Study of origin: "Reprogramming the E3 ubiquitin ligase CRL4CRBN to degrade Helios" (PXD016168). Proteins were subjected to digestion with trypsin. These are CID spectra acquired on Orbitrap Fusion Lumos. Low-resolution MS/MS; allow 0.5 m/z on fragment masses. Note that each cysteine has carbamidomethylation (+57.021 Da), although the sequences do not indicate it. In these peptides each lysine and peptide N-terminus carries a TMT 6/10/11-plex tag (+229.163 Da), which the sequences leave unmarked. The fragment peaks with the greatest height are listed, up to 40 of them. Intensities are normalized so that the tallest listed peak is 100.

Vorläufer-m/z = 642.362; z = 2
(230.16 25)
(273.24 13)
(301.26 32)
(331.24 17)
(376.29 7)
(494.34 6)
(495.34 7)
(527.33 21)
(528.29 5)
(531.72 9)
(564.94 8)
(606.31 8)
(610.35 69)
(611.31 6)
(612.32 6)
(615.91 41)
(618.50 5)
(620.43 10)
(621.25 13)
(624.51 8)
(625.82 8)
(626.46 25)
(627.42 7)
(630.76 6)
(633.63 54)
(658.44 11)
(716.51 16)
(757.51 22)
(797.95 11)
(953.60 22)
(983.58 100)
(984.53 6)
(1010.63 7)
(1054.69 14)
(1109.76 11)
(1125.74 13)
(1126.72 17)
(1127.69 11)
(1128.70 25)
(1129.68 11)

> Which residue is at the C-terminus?
Arginine (R)

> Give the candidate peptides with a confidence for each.
APEVPTEGVR
Confidence: 0.99

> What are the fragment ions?
983.58 → y9
633.63 → precursor-H2O^2
301.26 → b1
626.46 → b4
757.51 → y7
953.60 → b7
527.33 → b3
331.24 → y3
273.24 → a1
1109.76 → b9
658.44 → y6
627.42 → b4 M+1
1010.63 → b8
984.53 → y9 M+1
528.29 → b3 M+1

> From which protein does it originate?
Ras and Rab interactor-like protein (RINL, Q6ZS11), residues 8 to 17.

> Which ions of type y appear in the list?
y3, y6, y7 and y9.

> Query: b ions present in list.
b1, b3, b4, b7, b8 and b9.